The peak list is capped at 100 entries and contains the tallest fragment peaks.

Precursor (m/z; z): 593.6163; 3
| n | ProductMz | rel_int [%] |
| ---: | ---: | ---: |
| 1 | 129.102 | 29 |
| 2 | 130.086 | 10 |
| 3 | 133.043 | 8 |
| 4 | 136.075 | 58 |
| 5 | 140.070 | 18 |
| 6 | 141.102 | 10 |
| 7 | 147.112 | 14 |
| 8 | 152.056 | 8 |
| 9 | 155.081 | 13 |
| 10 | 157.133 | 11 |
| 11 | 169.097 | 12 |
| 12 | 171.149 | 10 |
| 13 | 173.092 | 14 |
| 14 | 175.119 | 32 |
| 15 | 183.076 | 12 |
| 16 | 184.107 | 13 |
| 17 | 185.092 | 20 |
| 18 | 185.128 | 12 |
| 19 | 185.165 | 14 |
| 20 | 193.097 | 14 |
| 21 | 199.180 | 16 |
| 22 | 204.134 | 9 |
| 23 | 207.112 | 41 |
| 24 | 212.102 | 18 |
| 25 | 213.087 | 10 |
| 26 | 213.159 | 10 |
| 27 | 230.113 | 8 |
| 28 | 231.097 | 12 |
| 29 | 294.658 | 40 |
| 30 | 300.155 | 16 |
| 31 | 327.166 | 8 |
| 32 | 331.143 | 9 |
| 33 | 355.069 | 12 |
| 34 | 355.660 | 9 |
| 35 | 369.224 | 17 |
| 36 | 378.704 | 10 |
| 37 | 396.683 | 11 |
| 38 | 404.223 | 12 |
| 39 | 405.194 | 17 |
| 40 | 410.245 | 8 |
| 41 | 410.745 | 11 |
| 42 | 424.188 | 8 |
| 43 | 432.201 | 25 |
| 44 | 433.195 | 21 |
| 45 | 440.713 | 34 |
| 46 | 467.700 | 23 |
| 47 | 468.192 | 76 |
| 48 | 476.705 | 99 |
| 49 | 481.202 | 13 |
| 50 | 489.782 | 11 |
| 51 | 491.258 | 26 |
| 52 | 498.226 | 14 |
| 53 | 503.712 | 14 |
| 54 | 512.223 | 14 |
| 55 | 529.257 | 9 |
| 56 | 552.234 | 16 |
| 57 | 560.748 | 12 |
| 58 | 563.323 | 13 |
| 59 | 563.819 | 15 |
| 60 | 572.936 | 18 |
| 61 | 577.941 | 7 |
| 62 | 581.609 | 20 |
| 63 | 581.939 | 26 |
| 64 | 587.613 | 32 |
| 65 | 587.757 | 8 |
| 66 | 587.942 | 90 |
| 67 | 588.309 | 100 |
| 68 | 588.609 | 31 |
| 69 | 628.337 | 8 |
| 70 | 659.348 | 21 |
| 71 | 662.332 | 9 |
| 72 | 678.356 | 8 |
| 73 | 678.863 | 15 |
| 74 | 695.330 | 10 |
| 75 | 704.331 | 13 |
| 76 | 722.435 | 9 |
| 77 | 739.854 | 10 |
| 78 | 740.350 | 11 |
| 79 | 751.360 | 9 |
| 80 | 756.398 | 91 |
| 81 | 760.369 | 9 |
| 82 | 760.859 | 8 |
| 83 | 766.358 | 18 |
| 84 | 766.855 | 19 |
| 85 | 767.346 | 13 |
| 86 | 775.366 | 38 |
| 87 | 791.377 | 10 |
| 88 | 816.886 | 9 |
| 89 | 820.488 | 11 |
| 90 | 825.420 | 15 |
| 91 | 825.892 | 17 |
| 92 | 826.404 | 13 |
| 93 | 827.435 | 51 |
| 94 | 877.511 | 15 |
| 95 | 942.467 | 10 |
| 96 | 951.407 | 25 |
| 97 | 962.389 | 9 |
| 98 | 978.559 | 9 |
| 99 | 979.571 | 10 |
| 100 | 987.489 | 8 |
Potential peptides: {"QTAASAGLVDAPAPSAASR with a calcium ion in place of two protons (+37.947 Da); the site is not settled": "90%"}
Observed mass: 1777.827 Da
Peak identities: 175.119: y1 +R, 404.223: y4 +AAS, 491.258: y5 +S, 588.309: y6 +P, 294.658: y6(2+), 659.348: y7 +A, 756.398: y8 +P, 378.704: y8(2+), 827.435: y9 +A, 704.331: y15(2+), 739.854: y16(2+) +A, 775.366: y17(2+) +A, 825.892: y18(2+) +T, 230.113: b2 +QT, 695.330: y15-18(2+), 766.358: y17-18(2+), 766.855: y17-17(2+), 816.886: y18-18(2+), 212.102: b2-18, 213.087: b2-17, 587.613: precursor-18(3+), 587.942: precursor-17(3+), 327.166: int APSA, 740.350: y16(2+) 13C

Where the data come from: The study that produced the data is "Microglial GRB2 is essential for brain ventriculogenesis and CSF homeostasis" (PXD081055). Sample from Mus musculus. Experimental condition: material: whole brain; genotype: microglia-specific Grb2 knockout (Cx3cr1-Cre Grb2 fl/fl); health: hydrocephalus. The peptides result from digestion with trypsin. Fragmentation by HCD; spectra measured on Q Exactive Plus.